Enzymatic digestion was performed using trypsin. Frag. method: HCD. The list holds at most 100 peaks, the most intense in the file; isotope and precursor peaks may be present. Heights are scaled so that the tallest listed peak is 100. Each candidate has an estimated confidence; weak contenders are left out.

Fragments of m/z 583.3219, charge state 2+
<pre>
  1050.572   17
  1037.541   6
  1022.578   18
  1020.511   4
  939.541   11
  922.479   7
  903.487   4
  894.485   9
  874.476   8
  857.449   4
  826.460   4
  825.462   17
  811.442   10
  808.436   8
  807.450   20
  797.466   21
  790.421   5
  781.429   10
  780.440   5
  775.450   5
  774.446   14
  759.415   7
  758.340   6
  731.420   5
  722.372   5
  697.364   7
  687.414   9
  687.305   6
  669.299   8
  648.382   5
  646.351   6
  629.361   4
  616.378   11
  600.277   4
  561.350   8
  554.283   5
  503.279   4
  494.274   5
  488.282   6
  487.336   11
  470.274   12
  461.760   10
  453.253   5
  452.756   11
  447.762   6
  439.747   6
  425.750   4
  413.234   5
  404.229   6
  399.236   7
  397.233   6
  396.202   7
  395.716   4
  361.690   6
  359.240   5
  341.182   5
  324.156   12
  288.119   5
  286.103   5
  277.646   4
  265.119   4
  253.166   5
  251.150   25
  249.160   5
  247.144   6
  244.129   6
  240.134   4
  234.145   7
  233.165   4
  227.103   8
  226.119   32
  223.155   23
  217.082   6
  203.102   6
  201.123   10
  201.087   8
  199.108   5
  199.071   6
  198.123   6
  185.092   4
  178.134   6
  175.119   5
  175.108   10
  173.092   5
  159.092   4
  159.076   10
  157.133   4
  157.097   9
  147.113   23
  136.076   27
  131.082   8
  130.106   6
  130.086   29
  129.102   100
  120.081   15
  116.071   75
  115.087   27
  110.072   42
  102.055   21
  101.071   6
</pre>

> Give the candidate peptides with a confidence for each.
KYLRYTPQP, 99%

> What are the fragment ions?
116.071 y1, 244.129 y2, 341.182 y3, 874.476 y7, 1037.541 y8, 561.350 b4, 825.462 b6, 413.234 b6++, 461.760 b7++, 1050.572 b8, 226.119 y2-H2O, 227.103 y2-NH3, 324.156 y3-NH3, 857.449 y7-NH3, 1020.511 y8-NH3, 807.450 b6-H2O, 808.436 b6-NH3, 404.229 b6-H2O++, 452.756 b7-H2O++, 797.466 a6, 1022.578 a8, 101.071 Q immonium, 136.076 Y immonium, 826.460 b6 iso1

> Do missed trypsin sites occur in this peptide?
The sequence shows 2: after K1 and R4.